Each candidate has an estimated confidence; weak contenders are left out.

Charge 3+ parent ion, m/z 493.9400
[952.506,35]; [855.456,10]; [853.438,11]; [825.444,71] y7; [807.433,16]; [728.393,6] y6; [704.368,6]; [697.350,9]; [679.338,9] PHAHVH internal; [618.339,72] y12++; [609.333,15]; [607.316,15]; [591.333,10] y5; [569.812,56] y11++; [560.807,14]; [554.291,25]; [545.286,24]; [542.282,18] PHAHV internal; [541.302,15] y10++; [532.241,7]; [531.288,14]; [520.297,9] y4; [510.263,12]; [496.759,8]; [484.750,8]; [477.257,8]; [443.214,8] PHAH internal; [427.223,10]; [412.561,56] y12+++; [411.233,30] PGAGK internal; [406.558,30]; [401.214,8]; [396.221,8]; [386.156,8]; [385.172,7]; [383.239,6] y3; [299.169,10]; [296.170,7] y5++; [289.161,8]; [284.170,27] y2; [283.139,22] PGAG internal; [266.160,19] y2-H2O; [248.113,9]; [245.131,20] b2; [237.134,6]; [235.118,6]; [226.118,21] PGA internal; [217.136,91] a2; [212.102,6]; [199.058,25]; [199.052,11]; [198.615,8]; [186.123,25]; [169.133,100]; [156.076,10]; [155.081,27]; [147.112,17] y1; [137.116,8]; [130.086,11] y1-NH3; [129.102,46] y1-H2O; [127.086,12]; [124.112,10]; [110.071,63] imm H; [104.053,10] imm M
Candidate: IMPGAGKPHAHVHK 99%
Mods: none | Chemical formula: C66H106N22O15S | Mass error: +3.6 ppm | Source protein: Inositol polyphosphate-5-phosphatase A (INPP5A, Q14642) | Location: 394-407 | Taxon: Homo sapiens | Neutral mass: 1478.798 Da

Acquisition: The biological material was derived from Homo sapiens. Recorded for this sample: strain: HEK293; material: cells; method: SILAC labelling; fraction: 11. Protease for the digest: trypsin. The peptide ions were fragmented by HCD.